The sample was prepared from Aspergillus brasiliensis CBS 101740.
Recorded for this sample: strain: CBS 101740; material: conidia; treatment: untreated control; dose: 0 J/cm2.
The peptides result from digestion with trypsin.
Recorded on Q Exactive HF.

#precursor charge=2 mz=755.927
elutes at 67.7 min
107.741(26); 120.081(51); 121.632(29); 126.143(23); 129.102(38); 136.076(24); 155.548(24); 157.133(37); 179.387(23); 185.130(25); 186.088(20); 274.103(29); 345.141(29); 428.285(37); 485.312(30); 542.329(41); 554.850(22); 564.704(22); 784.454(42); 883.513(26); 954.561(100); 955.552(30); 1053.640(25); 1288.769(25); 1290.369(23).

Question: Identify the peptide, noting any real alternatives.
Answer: ALSDAVAVELGGPALK
Assignment confidence: 0.99
Other contenders: none close

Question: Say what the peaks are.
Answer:
ion	m/z
y1-H2O	129.102
a2	157.133
b2	185.130
internal-SDA	274.103
y4	428.285
y5	485.312
y6	542.329
y8	784.454
y9	883.513
y10	954.561
y11	1053.640